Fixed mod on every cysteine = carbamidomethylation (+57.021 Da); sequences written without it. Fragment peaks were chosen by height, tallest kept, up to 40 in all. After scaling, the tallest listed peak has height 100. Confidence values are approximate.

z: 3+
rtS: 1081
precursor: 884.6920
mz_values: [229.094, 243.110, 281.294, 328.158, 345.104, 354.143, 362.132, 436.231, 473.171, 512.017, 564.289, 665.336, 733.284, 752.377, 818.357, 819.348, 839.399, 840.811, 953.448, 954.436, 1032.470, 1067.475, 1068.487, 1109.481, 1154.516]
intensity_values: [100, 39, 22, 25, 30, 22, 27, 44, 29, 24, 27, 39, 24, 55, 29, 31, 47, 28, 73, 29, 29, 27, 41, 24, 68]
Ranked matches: {"DDNQYNQNNDNYSNNSSTQNFR": 0.90}
Theoretical neutral mass: 2651.0505 Da | Precursor mass error: +1.4 ppm | Explained intensity: 62% | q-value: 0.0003 | Measured neutral mass: 2651.054 Da | Order not shown by the fragments: D1-N3, Y5-Y12, N20-R22
What each peak is:
229.094 internal-NN
243.110 internal-NQ
345.104 b_3
436.231 y_3
473.171 b_4
564.289 y_4
665.336 y_5
752.377 y_6
839.399 y_7
953.448 y_8
1067.475 y_9
1154.516 y_10

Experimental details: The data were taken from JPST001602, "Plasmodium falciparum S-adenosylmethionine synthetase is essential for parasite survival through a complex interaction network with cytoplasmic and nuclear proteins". Recorded for this sample: organism: Plasmodium falciparum; strain: NF54; extract: streptavidin pull-down of biotinylated proteins; method: nanoLC-MS/MS Orbitrap Exploris 480 DDA positive mode. Digestion was done with trypsin. The technique used to fragment the peptides was HCD.